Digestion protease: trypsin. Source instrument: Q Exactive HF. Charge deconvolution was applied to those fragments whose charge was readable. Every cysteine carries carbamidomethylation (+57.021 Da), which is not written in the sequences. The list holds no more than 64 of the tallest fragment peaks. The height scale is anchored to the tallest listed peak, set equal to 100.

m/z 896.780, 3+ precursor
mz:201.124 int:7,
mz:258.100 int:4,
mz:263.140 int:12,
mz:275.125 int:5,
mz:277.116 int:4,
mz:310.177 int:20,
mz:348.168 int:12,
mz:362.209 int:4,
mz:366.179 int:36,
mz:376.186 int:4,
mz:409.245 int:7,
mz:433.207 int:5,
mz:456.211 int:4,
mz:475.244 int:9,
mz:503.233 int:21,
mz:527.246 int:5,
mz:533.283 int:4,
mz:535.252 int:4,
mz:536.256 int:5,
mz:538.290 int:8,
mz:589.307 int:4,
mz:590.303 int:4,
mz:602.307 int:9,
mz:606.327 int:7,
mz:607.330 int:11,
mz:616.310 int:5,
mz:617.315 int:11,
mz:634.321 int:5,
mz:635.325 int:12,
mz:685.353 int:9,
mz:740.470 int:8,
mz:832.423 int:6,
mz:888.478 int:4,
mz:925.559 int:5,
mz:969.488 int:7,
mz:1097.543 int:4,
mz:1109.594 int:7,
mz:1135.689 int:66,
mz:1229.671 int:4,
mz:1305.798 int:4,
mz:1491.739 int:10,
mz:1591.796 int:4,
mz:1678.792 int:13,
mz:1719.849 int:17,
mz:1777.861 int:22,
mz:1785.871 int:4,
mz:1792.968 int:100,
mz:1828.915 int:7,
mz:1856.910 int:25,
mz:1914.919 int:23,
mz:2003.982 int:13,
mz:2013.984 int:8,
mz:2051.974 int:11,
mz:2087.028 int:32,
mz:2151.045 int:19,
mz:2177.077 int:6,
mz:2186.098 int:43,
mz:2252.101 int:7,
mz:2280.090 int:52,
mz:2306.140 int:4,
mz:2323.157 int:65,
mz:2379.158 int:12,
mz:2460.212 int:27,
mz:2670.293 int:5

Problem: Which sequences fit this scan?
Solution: DIHHVSEFDRLEIQHFFEVYK (prob. 99%)

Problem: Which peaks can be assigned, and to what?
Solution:
y2 310.177
y3 409.245
y4 538.290
y5 685.353
y6 832.423
y7 969.488
y8 1097.543
y16 2087.028
y17 2186.098
y18 2323.157
y19 2460.212
b3 366.179
b4 503.233
b5 602.307
b13 1591.796
b14 1719.849
b15 1856.910
b16 2003.982
b17 2151.045
b18 2280.090
b19 2379.158
y18-NH3 2306.140
b3-H2O 348.168
a2 201.124
a4 475.244
a15 1828.915
a18 2252.101
internal VY 263.140
internal HH 275.125
internal FEV 376.186